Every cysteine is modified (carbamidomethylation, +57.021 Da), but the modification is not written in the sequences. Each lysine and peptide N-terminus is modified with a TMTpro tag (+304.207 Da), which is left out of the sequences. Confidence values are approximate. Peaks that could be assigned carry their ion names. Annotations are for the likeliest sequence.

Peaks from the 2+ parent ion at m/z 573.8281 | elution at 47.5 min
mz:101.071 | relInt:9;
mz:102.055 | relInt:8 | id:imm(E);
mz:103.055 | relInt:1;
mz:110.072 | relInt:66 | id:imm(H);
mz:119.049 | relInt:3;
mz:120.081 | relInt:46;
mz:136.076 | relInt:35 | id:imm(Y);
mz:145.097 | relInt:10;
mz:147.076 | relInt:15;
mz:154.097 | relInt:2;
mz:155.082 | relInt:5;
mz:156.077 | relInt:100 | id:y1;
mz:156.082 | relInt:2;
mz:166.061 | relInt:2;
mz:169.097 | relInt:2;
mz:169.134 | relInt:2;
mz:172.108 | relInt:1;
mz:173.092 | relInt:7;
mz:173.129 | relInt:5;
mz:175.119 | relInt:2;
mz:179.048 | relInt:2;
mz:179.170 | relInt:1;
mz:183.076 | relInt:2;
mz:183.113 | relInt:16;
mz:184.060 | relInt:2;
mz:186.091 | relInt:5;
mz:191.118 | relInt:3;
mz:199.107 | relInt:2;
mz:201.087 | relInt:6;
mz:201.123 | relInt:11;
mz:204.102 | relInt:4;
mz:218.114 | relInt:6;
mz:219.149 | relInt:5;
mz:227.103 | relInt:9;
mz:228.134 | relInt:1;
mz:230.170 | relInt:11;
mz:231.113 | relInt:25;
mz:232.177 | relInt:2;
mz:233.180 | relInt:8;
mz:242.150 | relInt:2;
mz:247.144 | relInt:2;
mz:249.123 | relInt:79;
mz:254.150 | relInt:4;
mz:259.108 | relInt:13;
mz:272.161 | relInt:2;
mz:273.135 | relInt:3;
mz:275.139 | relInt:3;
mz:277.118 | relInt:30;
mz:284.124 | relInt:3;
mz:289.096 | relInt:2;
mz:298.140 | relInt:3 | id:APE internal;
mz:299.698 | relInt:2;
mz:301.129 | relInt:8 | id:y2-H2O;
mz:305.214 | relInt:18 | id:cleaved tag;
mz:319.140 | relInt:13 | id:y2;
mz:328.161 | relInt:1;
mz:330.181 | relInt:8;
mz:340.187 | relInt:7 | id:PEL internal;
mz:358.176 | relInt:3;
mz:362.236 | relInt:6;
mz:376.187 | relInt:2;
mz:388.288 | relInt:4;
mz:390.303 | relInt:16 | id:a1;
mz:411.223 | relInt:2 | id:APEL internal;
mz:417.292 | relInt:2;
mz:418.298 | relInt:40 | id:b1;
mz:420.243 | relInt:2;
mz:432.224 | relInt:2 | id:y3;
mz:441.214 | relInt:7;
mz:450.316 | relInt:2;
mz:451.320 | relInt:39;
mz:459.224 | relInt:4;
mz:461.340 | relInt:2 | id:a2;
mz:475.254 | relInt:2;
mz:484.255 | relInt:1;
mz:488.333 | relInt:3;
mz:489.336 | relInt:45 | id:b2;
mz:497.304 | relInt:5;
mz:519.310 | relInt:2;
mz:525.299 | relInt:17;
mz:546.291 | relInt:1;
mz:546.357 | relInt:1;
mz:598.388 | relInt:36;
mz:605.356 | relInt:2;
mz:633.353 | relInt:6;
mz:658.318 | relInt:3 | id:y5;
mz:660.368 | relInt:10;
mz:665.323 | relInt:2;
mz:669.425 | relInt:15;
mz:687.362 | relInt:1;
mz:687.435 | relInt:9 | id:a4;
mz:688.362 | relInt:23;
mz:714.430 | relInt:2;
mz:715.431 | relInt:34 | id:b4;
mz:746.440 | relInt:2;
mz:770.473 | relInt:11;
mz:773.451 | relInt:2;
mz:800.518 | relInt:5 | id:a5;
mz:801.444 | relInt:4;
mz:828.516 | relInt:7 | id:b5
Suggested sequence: IAPELYH (probable)
Molecular formula: C48[13C]7H84N10[15N]2O14
Mass error: +1.0 ppm
Bond coverage: 5 of 6
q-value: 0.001
Protein match: Lysine--tRNA ligase (KARS1, Q15046)
Location: 298-304
Cleavage: one end was not made by the enzyme
Order not shown by the fragments: P3-E4

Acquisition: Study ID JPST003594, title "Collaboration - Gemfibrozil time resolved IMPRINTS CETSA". Organism of origin: Homo sapiens. The sample: strain: PC3; fraction: 8. The proteins were cleaved with trypsin. MS/MS on Q Exactive, fragmentation by HCD.